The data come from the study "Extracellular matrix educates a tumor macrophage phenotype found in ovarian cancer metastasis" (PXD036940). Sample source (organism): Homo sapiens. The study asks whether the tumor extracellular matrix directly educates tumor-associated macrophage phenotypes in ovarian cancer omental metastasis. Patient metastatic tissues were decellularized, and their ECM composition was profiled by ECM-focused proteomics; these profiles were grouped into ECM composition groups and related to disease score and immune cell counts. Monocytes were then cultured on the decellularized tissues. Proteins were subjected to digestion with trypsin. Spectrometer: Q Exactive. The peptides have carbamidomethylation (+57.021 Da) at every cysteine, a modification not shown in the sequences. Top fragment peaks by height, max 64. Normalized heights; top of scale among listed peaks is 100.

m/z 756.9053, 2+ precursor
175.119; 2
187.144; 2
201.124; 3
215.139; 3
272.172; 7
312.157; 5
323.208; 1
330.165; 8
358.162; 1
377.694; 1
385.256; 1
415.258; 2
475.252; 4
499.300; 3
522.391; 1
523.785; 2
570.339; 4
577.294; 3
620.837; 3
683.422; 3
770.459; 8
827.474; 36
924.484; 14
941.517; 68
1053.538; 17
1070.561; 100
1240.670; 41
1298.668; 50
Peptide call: ITDIENGSLANIPR
Confidence: very high
Monoisotopic mass: 1511.7944 Da
Error: +1.1 ppm
Matched intensity: 85%
Bonds covered: 12 of 13
Protein match: Asporin (ASPN, Q9BXN1)
Residues: 277-290
Organism: Homo sapiens
Neutral mass: 1511.796 Da
What each peak is:
y1	175.119
a2	187.144
internal-SL	201.124
b2	215.139
y2	272.172
b3-H2O	312.157
b3	330.165
internal-DIE	358.162
y3	385.256
y4	499.300
y5	570.339
y6	683.422
y7	770.459
y8	827.474
y9-NH3	924.484
y9	941.517
y10-NH3	1053.538
y10	1070.561
y12	1298.668